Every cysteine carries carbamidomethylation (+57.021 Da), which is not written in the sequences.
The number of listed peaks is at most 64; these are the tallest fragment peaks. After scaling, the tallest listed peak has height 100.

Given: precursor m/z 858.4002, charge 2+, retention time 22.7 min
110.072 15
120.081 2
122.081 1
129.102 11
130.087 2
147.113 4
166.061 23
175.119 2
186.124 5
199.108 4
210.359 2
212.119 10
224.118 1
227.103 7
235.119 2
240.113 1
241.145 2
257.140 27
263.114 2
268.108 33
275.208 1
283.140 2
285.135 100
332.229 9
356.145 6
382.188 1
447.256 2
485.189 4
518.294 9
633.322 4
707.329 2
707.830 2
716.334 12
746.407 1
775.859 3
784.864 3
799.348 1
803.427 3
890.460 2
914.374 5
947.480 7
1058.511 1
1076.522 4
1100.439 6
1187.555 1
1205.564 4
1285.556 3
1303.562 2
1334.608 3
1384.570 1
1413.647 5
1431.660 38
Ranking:
#1 FHPEEEGSGLDADGKK [99%]
Modifications: none
Formula: C73H110N20O28
Monoisotopic mass: 1714.7798 Da
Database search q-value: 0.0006
Observed mass: 1714.786 Da
Order not fixed by the main ion series: none
Annotated peaks:
110.072,imm H
120.081,imm F
129.102,y1-H2O
130.087,y1-NH3
147.113,y1
186.124,int(GK)
199.108,int(PE-CO)
227.103,int(PE)
235.119,int(HP)
257.140,a2
275.208,y2
285.135,b2
332.229,y3
356.145,int(PEE)
382.188,b3
447.256,y4
485.189,int(PEEE)
518.294,y5
633.322,y6
707.329,y14-H2O++
707.830,y14-H2O++ M+1
716.334,y14++
746.407,y7
775.859,y15-H2O++
784.864,y15++
803.427,y8
890.460,y9
947.480,y10
1058.511,y11-H2O
1076.522,y11
1187.555,y12-H2O
1205.564,y12
1334.608,y13
1384.570,b13
1413.647,y14-H2O
1431.660,y14

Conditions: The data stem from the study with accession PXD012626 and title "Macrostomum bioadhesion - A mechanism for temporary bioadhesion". The origin of the sample is Macrostomum lignano. Sample details: strain: DV1. Cleavage enzyme: trypsin. Which instrument and fragmentation? Q Exactive and HCD.